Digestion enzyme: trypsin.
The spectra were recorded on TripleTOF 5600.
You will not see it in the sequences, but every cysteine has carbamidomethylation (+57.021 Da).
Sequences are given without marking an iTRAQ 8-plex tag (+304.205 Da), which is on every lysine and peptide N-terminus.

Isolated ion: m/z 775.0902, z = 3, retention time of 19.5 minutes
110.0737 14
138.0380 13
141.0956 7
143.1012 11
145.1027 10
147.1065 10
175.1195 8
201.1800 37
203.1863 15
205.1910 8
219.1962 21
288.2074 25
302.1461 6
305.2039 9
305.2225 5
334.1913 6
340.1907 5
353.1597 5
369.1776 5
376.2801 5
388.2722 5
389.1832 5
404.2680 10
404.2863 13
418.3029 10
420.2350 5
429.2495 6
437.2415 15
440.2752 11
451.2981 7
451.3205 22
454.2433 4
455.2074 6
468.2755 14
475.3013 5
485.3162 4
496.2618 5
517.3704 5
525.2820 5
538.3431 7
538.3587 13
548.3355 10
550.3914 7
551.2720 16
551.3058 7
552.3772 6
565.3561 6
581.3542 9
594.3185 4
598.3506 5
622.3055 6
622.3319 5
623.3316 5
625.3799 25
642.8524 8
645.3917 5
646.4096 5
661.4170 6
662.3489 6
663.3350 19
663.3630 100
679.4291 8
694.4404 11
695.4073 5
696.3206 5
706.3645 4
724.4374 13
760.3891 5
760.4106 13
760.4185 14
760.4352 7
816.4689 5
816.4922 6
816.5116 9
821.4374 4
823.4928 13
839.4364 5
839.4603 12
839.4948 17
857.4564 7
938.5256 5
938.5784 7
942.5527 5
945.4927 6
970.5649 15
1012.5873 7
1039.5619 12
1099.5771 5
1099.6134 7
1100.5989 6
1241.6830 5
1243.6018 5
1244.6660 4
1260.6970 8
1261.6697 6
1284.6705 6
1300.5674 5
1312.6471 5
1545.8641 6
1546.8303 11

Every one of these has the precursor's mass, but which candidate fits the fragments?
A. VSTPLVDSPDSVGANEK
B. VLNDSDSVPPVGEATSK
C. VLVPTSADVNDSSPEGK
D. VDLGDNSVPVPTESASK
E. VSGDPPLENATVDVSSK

VSGDPPLENATVDVSSK, listed as E.

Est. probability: 0.99
Annotation: a(1) 376.28, b(1) 404.29, y(5)(2+) 420.24, y(1) 451.32, y(2) 538.34, b(3) 548.34, y(3) 625.38, b(4) 663.36, y(4) 724.44, b(5) 760.41, b(6)-H2O 839.46, b(6) 857.46, a(7) 942.55, b(7) 970.56, b(8) 1099.58, b(10) 1284.67, y(12)-H2O 1545.86, y(12)-NH3 1546.83